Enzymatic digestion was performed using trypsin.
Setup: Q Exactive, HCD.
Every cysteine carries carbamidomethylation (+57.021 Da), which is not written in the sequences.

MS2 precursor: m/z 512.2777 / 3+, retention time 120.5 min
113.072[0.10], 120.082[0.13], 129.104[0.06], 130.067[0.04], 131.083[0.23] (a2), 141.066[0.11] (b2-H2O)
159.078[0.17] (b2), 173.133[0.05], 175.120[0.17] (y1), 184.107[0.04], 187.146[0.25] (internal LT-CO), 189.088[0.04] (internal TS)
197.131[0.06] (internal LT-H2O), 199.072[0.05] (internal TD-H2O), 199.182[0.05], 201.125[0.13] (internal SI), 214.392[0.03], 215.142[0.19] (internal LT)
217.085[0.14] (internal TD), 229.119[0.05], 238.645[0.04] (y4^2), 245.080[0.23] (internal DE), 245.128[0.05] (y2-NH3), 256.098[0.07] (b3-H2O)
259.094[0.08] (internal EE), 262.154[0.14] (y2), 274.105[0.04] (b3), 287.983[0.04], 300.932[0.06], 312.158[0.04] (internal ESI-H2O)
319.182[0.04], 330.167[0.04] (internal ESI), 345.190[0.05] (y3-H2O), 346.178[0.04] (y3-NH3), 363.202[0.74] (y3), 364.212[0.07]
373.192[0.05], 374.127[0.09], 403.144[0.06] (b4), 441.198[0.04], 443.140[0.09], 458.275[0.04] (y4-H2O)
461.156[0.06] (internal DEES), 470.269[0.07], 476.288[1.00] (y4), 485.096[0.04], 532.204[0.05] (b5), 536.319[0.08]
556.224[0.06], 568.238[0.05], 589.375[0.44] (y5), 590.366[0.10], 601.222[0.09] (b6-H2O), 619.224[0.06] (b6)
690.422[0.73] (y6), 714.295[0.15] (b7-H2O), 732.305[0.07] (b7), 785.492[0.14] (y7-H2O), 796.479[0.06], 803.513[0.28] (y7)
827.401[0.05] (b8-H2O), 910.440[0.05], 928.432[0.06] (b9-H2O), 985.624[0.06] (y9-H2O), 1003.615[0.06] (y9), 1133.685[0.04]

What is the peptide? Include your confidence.
GTDEESILTLLTSR, probability 0.99

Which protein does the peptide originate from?
Annexin A5 (ANXA5, P08758), residues 32 to 45.

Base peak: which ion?
m/z 476.288 = y4; the last 4 residues (LTSR), charge 1+.

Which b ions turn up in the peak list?
b2, b3, b4, b5, b6 and b7.